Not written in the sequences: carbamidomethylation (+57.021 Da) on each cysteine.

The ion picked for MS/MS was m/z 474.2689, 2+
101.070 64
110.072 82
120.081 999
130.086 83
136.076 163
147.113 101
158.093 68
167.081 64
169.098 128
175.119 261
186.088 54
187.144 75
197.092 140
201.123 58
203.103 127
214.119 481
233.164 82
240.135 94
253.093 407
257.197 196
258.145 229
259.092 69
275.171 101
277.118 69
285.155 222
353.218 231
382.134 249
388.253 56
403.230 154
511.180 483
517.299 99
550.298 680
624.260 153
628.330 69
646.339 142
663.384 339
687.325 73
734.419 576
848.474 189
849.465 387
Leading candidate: VNALFIDR, firm
Molecular formula: C43H70N12O12
Error: -0.4 ppm
Share of listed intensity explained: 48%
Backbone bonds with an ion: 5 of 7
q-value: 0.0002
Measured neutral mass: 946.523 Da
Stretches of unproven order: V1-N2, I6-D7
Marked peaks: 175.119 [y1] | 403.230 [y3] | 550.298 [y4] | 663.384 [y5] | 734.419 [y6] | 214.119 [b2] | 285.155 [b3] | 158.093 [y1-NH3] | 197.092 [b2-NH3] | 186.088 [internal-NA] | 120.081 [imm(F)]
Probably co-isolated: DHEEIFEEIQK (3+, m/z 472.89): 147.113 [y1] | 253.093 [b2] | 275.171 [y2] | 382.134 [b3] | 388.253 [y3] | 511.180 [b4] | 517.299 [y4] | 624.260 [b5] | 646.339 [y5]

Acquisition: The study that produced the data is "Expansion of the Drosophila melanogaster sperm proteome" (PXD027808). Species of origin: Drosophila melanogaster. Sample details: strain: w1118; material: sperm from seminal vesicles; time: 7 days old; medium: cornmeal medium. The peptides come from proteins digested with trypsin. Data acquired on Q Exactive.